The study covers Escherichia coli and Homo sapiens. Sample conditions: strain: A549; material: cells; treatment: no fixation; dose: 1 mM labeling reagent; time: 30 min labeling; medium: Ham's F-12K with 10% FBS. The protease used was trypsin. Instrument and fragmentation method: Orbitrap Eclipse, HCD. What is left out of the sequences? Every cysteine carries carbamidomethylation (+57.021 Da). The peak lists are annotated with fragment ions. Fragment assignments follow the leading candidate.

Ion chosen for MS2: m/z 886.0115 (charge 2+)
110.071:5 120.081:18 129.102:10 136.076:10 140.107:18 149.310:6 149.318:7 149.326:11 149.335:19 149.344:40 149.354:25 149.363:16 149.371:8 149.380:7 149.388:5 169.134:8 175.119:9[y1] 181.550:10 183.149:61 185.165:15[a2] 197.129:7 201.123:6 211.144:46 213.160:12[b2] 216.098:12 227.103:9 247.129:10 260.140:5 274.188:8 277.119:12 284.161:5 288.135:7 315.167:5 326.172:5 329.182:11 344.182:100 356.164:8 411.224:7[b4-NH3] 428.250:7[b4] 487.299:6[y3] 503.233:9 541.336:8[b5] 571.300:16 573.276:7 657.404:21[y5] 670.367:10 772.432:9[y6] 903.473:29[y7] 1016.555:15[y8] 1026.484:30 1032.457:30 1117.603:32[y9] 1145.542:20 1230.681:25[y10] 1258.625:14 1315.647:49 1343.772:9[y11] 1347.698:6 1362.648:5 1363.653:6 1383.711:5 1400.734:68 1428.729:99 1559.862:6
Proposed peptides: {"IVSQLLTLMDGLK[+56.0262]QR": "90%"}
Modifications: propionylation on K13 | Chemical formula: C78H139N21O23S | Monoisotopic mass: 1770.0073 Da | Share of listed intensity explained: 18% | Backbone bonds with an ion: 10 of 14 | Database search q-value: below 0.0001 | From protein: Transitional endoplasmic reticulum ATPase (VCP, P55072) | Organism: Homo sapiens | Residues the ladder does not order: I1-V2, S3-Q4, G11-L12, K13-Q14